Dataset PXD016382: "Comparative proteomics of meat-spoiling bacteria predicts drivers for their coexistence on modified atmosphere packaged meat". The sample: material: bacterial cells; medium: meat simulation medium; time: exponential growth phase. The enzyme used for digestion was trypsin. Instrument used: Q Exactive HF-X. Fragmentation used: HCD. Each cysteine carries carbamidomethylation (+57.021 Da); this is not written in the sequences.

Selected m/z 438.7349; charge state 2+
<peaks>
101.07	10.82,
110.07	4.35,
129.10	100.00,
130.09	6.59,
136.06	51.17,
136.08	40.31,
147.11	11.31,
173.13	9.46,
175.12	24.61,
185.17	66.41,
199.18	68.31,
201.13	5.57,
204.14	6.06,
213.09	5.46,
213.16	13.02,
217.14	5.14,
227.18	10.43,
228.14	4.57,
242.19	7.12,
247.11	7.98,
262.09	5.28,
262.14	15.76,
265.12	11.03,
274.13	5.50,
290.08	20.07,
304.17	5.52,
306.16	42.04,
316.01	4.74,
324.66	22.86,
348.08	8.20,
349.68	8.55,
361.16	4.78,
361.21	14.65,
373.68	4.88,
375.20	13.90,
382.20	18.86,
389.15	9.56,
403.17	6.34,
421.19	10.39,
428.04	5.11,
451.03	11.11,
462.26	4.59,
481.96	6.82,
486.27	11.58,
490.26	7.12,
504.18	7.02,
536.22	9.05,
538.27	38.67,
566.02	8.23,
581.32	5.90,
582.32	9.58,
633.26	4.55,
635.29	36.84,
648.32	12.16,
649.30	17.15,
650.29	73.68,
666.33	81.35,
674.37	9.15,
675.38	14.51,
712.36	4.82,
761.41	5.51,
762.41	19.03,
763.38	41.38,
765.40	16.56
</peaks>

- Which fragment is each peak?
  129.10,y1-H2O+
130.09,y1-NH3+
147.11,y1+
199.18,a2+
227.18,b2+
262.14,y2+
361.21,y3+
382.20,y6++
389.15,int(CEV)
403.17,int(ICE)
490.26,y4+
504.18,int(CEVD)
633.26,y5-NH3+
650.29,y5+
763.38,y6+

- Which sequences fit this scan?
  IICEVDK, 99%